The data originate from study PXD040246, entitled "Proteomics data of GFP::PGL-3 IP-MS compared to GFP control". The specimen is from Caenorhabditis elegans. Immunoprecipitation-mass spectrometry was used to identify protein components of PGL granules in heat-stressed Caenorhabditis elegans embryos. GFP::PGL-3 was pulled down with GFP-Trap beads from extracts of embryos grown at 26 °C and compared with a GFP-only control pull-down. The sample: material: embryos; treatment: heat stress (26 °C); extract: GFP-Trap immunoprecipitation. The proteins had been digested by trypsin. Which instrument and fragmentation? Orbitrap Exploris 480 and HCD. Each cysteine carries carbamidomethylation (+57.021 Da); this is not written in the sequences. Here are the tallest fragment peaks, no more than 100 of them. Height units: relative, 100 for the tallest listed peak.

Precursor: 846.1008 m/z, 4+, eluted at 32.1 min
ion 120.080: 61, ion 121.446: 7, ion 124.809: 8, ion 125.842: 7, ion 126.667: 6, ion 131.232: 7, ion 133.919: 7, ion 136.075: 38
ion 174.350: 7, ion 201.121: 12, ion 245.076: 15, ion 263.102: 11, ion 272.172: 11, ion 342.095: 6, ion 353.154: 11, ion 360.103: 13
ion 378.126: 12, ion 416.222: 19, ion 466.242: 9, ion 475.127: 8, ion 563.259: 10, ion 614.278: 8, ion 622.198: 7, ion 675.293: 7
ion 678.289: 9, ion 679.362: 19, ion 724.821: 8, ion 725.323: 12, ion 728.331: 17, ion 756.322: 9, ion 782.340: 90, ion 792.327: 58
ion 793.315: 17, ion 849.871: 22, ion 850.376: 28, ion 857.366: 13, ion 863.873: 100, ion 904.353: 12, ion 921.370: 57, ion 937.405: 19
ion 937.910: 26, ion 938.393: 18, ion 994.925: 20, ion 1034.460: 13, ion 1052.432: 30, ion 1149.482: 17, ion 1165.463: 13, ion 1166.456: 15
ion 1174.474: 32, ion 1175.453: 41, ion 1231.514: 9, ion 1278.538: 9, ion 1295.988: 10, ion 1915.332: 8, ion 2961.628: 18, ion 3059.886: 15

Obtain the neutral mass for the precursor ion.
By the relation M = (m/z − 1.00728) × 4, M is 3380.374 Da.

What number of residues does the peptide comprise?
A total of 29 residues.

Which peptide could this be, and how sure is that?
SQHLGRPQQADDDDYFDDEDLENDM[+15.9949]SGPR
How sure: near certain, 99%
Other possibilities: none

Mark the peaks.
863.873 b15++; 782.340 b14++; 120.080 Imm-F; 792.327 y7; 921.370 y8; 1175.453 y20++; 136.075 Imm-Y; 1174.474 b20++; 1052.432 b18++; 937.910 b16++ isotope; 994.925 b17++; 416.222 y4; 937.405 b16++; 679.362 b6; 728.331 y7-CH4SO; 1149.482 y10; 245.076 internal DE; 360.103 internal DDE; 1165.463 b20-H2O++; 1034.460 y9; 725.323 b13++ isotope; 904.353 y8-NH3; 378.126 internal FDD; 263.102 internal FD; 272.172 y2; 353.154 b3; 563.259 y5; 678.289 y6; 466.242 b4; 1278.538 y11; 475.127 internal DDED; 724.821 b13++; 342.095 internal DDE-H2O

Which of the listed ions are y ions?
y2, y4, y5, y6, y7, y8, y9, y10, y11 and y20.

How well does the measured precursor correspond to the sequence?
The error is -0.6 ppm relative to the theoretical m/z of 846.1013.